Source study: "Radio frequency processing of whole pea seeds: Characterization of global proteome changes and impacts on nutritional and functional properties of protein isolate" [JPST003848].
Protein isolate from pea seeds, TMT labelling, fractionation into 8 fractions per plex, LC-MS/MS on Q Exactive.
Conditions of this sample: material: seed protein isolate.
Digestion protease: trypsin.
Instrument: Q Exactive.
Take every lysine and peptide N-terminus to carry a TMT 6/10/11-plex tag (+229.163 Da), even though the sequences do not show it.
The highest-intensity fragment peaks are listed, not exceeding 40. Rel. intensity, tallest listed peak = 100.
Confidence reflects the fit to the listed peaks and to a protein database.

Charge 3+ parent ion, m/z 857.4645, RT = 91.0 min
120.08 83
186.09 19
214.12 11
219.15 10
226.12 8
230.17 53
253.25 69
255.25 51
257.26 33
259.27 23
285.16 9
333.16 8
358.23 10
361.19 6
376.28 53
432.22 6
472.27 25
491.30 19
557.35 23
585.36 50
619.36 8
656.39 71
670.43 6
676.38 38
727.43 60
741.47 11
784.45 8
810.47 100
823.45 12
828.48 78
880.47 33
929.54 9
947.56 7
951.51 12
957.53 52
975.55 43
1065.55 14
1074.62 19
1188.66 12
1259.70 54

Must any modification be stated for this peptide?
No modification to report.

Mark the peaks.
376.28  y1 +K
491.30  y2 +D
619.36  y3 +Q
676.38  y4 +G
823.45  y5 +F
880.47  y6 +G
951.51  y7 +A
1065.55  y8 +N
358.23  b1 +Q
472.27  b2 +N
585.36  b3 +L
656.39  b4 +A
727.43  b5 +A
828.48  b6 +T
975.55  b7 +F
1074.62  b8 +V
1188.66  b9 +N
1259.70  b10 +A
432.22  y6-NH3++
810.47  b6-H2O
957.53  b7-H2O
186.09  int(NA)
214.12  int(VN)
285.16  int(VNA)
333.16  int(NAF)
361.19  int(FVN)
120.08  immonium F
230.17  cleaved tag

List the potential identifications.
QNLAATFVNAFVNAGFGQDK
Match confidence: 99%

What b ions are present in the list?
b1, b2, b3, b4, b5, b6, b7, b8, b9 and b10.

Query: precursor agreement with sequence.
Theoretical m/z 857.4638; mass error +0.9 ppm.

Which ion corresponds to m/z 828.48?
mz=828.48; ion=b6; description=the first 6 residues (QNLAAT), charge 1+

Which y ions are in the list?
y1, y2, y3, y4, y5, y6, y7 and y8.